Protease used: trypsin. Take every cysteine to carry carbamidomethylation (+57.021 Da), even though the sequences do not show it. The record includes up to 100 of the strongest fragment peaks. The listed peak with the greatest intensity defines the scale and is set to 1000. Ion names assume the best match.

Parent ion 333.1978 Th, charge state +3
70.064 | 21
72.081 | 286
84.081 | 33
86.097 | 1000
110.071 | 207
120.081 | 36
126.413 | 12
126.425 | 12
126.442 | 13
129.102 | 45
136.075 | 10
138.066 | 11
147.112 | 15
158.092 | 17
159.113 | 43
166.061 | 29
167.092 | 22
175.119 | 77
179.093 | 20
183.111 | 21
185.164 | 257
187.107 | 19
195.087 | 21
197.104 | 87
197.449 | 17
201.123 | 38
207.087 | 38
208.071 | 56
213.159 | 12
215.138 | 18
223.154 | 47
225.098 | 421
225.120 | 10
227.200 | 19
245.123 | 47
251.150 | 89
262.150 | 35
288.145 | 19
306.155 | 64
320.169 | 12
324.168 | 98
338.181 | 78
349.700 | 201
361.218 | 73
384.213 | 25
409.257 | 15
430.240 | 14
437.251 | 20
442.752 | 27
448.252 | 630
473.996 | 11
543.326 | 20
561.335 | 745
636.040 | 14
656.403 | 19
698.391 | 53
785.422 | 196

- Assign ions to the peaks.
  175.12 is y1; 262.15 is y2; 361.22 is y3; 448.25 is y4; 561.34 is y5; 698.39 is y6; 349.70 is y6++; 785.42 is y7; 442.75 is y8++; 213.16 is b2; 437.25 is b4; 158.09 is y1-NH3; 245.12 is y2-NH3; 430.24 is y4-H2O; 543.33 is y5-H2O; 384.21 is y7-H2O++; 185.16 is a2; 409.26 is a4; 159.11 is int(VS-CO); 183.11 is int(LS-H2O); 187.11 is int(VS); 197.10 is int(SH-CO); 201.12 is int(LS); 207.09 is int(SH-H2O); 223.15 is int(HL-CO); 225.10 is int(SH); 251.15 is int(HL); 306.16 is int(VSH-H2O); 320.17 is int(SHL-H2O); 324.17 is int(VSH); 338.18 is int(SHL); 72.08 is imm(V); 86.10 is imm(L/I); 110.07 is imm(H)

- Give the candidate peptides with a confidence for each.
  LVSHLSVSR [confident, 99%]

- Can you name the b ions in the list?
  b2 and b4.